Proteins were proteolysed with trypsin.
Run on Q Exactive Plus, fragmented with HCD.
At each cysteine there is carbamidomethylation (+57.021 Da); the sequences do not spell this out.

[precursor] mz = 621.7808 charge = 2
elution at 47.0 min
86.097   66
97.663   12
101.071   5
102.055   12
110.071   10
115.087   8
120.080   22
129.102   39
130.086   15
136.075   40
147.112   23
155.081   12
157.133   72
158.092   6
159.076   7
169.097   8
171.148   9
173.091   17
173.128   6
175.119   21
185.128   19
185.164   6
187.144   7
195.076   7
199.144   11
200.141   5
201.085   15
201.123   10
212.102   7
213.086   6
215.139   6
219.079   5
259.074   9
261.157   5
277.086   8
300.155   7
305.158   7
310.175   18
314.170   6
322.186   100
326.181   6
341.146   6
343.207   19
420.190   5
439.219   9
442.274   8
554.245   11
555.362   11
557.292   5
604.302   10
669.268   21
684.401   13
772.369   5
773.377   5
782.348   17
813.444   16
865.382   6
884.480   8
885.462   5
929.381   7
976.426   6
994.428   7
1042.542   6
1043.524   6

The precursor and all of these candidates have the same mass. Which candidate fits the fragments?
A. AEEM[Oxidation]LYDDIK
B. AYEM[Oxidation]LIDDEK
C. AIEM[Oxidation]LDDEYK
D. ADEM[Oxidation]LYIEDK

C.

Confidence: 99%
Assigned peaks:
  86.097 immonium L/I
  102.055 immonium E
  129.102 y1-H2O
  130.086 y1-NH3
  136.075 immonium Y
  147.112 y1
  157.133 a2
  185.128 b2
  310.175 y2
  314.170 b3
  439.219 y3
  554.245 y4
  669.268 y5
  782.348 y6
  929.381 y7
  994.428 y8-CH4SO